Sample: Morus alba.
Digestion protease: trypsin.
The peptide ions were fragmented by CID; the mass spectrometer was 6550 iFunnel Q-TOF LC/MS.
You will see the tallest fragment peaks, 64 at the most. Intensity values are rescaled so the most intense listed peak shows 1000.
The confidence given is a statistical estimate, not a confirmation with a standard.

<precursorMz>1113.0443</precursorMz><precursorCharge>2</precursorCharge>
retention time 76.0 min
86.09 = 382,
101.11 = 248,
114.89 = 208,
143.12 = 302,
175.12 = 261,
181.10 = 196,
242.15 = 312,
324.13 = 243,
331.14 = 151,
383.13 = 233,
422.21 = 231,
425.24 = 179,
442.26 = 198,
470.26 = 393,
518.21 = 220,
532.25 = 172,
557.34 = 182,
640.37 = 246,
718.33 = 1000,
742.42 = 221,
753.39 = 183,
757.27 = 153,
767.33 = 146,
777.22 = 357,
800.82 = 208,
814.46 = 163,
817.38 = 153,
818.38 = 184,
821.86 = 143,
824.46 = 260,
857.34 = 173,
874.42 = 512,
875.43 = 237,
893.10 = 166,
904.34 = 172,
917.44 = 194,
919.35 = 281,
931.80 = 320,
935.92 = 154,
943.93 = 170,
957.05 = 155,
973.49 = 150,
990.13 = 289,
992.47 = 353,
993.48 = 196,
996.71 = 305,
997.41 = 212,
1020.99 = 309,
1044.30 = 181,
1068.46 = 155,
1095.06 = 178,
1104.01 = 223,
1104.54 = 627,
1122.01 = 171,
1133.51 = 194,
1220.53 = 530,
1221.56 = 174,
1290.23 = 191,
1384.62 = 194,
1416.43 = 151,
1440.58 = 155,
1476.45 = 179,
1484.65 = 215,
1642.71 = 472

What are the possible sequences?
AIGIDLGTTYSC(+57.02)VGVWQNDR [almost certain]

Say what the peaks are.
175.12 y1 | 532.25 y4 | 718.33 y5 | 817.38 y6 | 874.42 y7 | 973.49 y8 | 1133.51 y9 | 1220.53 y10 | 1484.65 y12 | 1642.71 y14 | 821.86 y14++ | 935.92 y16++ | 992.47 y17++ | 1020.99 y18++ | 242.15 b3 | 470.26 b5 | 640.37 b7 | 824.46 b9-H2O | 442.26 a5 | 1104.01 precursor-H2O++ | 1104.54 precursor-NH3++ | 86.09 imm(L/I)

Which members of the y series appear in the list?
y1, y4, y5, y6, y7, y8, y9, y10, y12, y14, y16, y17 and y18.

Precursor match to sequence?
The mass error is +7.1 ppm, as the calculated m/z is 1113.0364.